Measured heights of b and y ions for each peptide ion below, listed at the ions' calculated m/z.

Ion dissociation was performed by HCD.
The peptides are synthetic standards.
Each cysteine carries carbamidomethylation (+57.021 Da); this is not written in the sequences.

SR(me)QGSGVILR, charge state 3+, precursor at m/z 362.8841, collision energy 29
175.119 37 y1+
201.147 4 y3++
258.156 6 b2+
288.203 50 y2+
294.148 1 b6++
386.215 2 b3+
401.287 100 y3+
415.248 5 y8++
443.236 10 b4+
500.355 12 y4+
530.268 8 b5+
557.377 27 y5+
587.290 55 b6+
644.409 4 y6+
686.358 12 b7+

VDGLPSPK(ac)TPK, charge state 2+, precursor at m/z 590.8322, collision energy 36
147.113 7 y1+
215.103 37 b2+
244.166 8 y2+
272.124 100 b3+
306.689 4 y5++
345.213 10 y3+
385.208 2 b4+
398.732 10 y7++
515.319 2 y4+
612.372 51 y5+
699.404 14 y6+
796.456 78 y7+
966.562 4 y9+
1081.589 2 y10+

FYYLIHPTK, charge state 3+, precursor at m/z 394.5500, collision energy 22
147.113 4 y1+
241.640 2 y4++
248.160 2 y2+
298.182 5 y5++
311.139 15 b2+
345.213 35 y3+
354.724 11 y6++
419.218 2 b6++
436.255 100 y7++
474.202 3 b3+
482.272 18 y4+
517.787 40 y8++
587.286 2 b4+
595.356 44 y5+
708.440 36 y6+
871.504 6 y7+

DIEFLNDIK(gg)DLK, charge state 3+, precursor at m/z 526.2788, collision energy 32
147.113 29 y1+
229.118 51 b2+
260.197 46 y2+
358.161 27 b3+
375.224 31 y3+
480.261 10 y7++
505.229 11 b4+
536.803 14 y8++
610.338 8 y9++
617.362 72 y4+
730.446 30 y5+
845.473 54 y6+
959.516 100 y7+
1072.600 38 y8+

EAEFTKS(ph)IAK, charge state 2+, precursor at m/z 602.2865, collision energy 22
147.113 100 y1+
201.087 31 b2+
218.150 52 y2+
330.130 42 b3+
331.234 24 y3+
498.232 30 y4+
502.247 41 y8++
537.765 40 y9++
727.375 54 y6+
874.443 50 y7+
1057.460 32 b9+

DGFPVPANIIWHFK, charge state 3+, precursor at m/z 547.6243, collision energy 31
147.113 4 y1+
173.056 7 b2+
294.181 10 y2+
320.124 7 b3+
417.177 1 b4+
431.240 12 y3+
479.269 7 y7++
514.787 4 y8++
516.245 6 b5+
563.314 100 y9++
612.848 7 y10++
617.319 24 y4+
661.374 10 y11++
730.404 25 y5+
798.378 3 b8+
843.488 6 y6+
957.531 12 y7+
1028.568 9 y8+
1125.620 48 y9+

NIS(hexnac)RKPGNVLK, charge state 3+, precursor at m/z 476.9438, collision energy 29
147.113 100 y1+
228.134 62 b2+
260.197 83 y2+
456.293 11 y8++
601.349 63 y9++
627.382 49 y6+
755.477 9 y7+